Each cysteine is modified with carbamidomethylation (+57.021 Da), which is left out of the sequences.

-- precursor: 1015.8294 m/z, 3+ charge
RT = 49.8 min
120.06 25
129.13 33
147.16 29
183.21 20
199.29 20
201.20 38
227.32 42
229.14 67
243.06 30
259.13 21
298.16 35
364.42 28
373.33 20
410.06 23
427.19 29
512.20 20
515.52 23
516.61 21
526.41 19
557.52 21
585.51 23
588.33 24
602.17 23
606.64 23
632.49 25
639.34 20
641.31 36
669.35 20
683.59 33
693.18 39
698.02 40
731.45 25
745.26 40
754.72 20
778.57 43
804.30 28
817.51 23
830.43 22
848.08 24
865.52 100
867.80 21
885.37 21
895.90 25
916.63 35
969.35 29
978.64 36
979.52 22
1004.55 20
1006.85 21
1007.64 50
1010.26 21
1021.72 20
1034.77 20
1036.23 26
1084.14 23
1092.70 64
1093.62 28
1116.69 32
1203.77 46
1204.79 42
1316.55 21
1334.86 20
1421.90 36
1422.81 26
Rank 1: LDSTGNCGGIHNWLVSNQNISFEELLK
ID confidence: 0.90
Mods: only the fixed ones; Chemical formula: C132H205N37O44S; Mass error: +0.1 ppm; Intensity explained: 39%; Cleavages seen: 12 of 26; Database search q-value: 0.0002; Neutral mass: 3044.466 Da; Stretches of unproven order: L1-D2, S3-N6, C7-I10, H11-W13, L14-V15, N17-Q18, F22-E24
Matched peaks:
120.06 25 [imm. F]
129.13 33 [y1-H2O+]
147.16 29 [y1+]
183.21 20 [unassigned]
199.29 20 [unassigned]
201.20 38 [a2+]
227.32 42 [unassigned]
229.14 67 [b2+]
243.06 30 [unassigned]
259.13 21 [unassigned]
298.16 35 [unassigned]
364.42 28 [unassigned]
373.33 20 [y3+]
410.06 23 [unassigned]
427.19 29 [unassigned]
512.20 20 [unassigned]
515.52 23 [unassigned]
516.61 21 [unassigned]
526.41 19 [unassigned]
557.52 21 [unassigned]
585.51 23 [unassigned]
588.33 24 [b6+]
602.17 23 [unassigned]
606.64 23 [unassigned]
632.49 25 [unassigned]
639.34 20 [unassigned]
641.31 36 [unassigned]
669.35 20 [unassigned]
683.59 33 [unassigned]
693.18 39 [unassigned]
698.02 40 [b13-H2O++]
731.45 25 [unassigned]
745.26 40 [unassigned]
754.72 20 [unassigned]
778.57 43 [y6+]
804.30 28 [unassigned]
817.51 23 [y14++]
830.43 22 [unassigned]
848.08 24 [unassigned]
865.52 100 [y7+]
867.80 21 [unassigned]
885.37 21 [unassigned]
895.90 25 [unassigned]
916.63 35 [unassigned]
969.35 29 [unassigned]
978.64 36 [y8+]
979.52 22 [y8+ iso1]
1004.55 20 [unassigned]
1006.85 21 [unassigned]
1007.64 50 [unassigned]
1010.26 21 [prec-H2O+++]
1021.72 20 [unassigned]
1034.77 20 [b19++]
1036.23 26 [y17++]
1084.14 23 [unassigned]
1092.70 64 [y9+]
1093.62 28 [y9+ iso1]
1116.69 32 [unassigned]
1203.77 46 [unassigned]
1204.79 42 [unassigned]
1316.55 21 [unassigned]
1334.86 20 [y11+]
1421.90 36 [y12+]
1422.81 26 [y12+ iso1]

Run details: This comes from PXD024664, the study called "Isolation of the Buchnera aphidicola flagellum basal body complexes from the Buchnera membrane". The biological material was derived from Buchnera aphidicola str. APS (Acyrthosiphon pisum). Buchnera cells isolated from pea aphids, lysed (lysozyme, EDTA, Triton, DNase), pH 10, 5000g spins, 30,000g pellet in TET buffer; SDS-PAGE bands excised; C18 nanoLC-MS/MS on Orbitrap Fusion, HCD; SEQUEST/Proteome Discoverer. enzyme=trypsin. Which instrument? Orbitrap Fusion. Fragment tolerance: 0.5 m/z.